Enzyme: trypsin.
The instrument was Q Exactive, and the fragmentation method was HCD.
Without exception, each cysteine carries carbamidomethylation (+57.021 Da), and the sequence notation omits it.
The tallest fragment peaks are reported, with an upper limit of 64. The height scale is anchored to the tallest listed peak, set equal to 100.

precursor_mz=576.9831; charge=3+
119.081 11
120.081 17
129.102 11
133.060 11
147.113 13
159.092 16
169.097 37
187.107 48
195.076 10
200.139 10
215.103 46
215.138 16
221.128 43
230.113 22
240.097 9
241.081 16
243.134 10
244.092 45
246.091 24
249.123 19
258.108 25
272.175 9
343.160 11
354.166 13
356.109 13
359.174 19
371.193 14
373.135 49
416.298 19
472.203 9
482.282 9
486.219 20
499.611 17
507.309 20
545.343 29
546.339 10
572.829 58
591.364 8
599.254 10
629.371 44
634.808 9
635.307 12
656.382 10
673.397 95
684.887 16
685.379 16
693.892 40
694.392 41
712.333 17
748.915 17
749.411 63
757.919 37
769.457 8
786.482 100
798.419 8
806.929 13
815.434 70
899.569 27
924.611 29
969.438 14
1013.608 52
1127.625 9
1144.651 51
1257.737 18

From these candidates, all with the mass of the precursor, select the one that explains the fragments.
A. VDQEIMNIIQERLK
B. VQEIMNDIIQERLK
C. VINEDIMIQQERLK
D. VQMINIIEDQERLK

Option A: VDQEIMNIIQERLK.

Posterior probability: 99%
Peak labels: y1-H2O at 129.102 | y1 at 147.113 | a2 at 187.107 | y3-NH3^2+ at 200.139 | b2 at 215.103 | internal EI-CO at 215.138 | internal QE-CO at 230.113 | internal QE-H2O at 240.097 | internal EI at 243.134 | internal DQ at 244.092 | internal MN at 246.091 | internal QE at 258.108 | b3 at 343.160 | internal IMN at 359.174 | internal QEI at 371.193 | internal DQE at 373.135 | y3 at 416.298 | b4 at 472.203 | internal DQEI at 486.219 | y8^2+ at 507.309 | y4 at 545.343 | y9^2+ at 572.829 | y10^2+ at 629.371 | y5 at 673.397 | y11-H2O^2+ at 684.887 | y11-NH3^2+ at 685.379 | y11^2+ at 693.892 | y11^2+ isotope at 694.392 | y12-H2O^2+ at 748.915 | y12-NH3^2+ at 749.411 | y12^2+ at 757.919 | y6-NH3 at 769.457 | y6 at 786.482 | y13-NH3^2+ at 806.929 | y13^2+ at 815.434 | y7 at 899.569 | y8 at 1013.608 | y9-NH3 at 1127.625 | y9 at 1144.651 | y10 at 1257.737